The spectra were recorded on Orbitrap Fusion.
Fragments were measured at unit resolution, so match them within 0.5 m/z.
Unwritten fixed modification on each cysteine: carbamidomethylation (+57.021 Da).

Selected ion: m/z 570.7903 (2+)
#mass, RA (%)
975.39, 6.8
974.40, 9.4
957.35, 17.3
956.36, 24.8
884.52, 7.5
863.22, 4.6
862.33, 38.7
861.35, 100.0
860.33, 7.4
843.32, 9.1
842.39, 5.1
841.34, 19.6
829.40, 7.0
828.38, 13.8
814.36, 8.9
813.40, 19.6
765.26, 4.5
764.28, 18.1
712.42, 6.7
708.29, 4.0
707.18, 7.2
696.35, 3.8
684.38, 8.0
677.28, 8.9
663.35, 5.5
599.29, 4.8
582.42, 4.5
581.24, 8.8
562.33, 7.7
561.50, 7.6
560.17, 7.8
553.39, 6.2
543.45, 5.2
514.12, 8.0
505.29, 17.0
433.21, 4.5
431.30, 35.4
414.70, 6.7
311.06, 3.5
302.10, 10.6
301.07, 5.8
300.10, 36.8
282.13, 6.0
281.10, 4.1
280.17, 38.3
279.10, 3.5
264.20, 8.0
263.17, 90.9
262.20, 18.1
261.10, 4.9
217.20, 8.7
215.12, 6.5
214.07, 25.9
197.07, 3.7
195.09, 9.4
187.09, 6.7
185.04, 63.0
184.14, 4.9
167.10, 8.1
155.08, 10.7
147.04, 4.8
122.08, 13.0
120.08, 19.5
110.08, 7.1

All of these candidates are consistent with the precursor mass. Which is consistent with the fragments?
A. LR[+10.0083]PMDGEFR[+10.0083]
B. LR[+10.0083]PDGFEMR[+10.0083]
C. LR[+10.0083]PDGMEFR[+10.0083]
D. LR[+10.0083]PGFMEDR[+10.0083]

D
Matches among the b and y ions: 7 for A, 8 for B, 7 for C and 14 for D.

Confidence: 99%
Explained peaks: {"y7": 861.35, "b2-NH3": 263.17, "y1": 185.04, "y7 isotope": 862.33, "b2": 280.17, "y2": 300.10, "y7(2+)": 431.30, "b8": 956.36, "b7": 841.34, "a7": 813.40, "imm F": 120.08, "y6": 764.28, "b2-H2O": 262.20, "b8 isotope": 957.35, "y8-H2O(2+)": 505.29, "y7-H2O": 843.32, "b5": 581.24, "y1-H2O": 167.10, "a6": 684.38, "y4": 560.17, "y5": 707.18, "b6": 712.42, "a5": 553.39, "y2-H2O": 282.13, "b7 isotope": 842.39, "y6 isotope": 765.26, "y5 isotope": 708.29}